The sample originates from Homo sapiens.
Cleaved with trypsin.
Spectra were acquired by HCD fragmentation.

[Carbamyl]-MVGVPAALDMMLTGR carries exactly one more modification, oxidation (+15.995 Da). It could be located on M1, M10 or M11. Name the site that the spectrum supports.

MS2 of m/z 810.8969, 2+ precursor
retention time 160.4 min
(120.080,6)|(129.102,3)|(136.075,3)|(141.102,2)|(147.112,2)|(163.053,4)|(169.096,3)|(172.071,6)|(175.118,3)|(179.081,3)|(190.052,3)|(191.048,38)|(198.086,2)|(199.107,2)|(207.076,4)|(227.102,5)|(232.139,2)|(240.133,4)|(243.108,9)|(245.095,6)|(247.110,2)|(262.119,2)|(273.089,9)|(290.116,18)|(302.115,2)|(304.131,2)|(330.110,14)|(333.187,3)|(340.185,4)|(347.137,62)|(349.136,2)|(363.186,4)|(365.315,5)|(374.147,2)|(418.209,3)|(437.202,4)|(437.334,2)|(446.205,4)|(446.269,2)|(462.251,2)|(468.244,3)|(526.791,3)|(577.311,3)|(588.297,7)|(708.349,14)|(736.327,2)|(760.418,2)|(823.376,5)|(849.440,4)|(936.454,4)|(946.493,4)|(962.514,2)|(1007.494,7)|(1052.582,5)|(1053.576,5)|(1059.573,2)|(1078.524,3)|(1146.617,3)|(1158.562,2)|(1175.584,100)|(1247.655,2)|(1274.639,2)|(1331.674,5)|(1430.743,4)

When tested against b1 at 191.048, b3 at 347.137 and y11 at 1175.584, the placement at M1 holds and the placement at M10 does not. Compatible with b1 at 191.048, b3 at 347.137 and y11 at 1175.584: M1. Not compatible: M11. The residue carrying it is M1: [Carbamyl]-M[Oxidation]VGVPAALDMMLTGR.

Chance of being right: 0.99
Fragment assignments:
- y1, 175.118
- y2, 232.139
- y3, 333.187
- y4, 446.269
- y5, 577.311
- y6, 708.349
- y7, 823.376
- y8, 936.454
- y9, 1007.494
- y10, 1078.524
- y11, 1175.584
- y11 2+, 588.297
- y13, 1331.674
- y14, 1430.743
- b1, 191.048
- b2, 290.116
- b3, 347.137
- b4, 446.205
- y11-NH3, 1158.562
- b9-CH4SO, 849.440
- a1, 163.053
- a2, 262.119
- a4, 418.209
- int. PA-CO, 141.102
- int. PA, 169.096
- int. PAA, 240.133
- int. PAALD, 468.244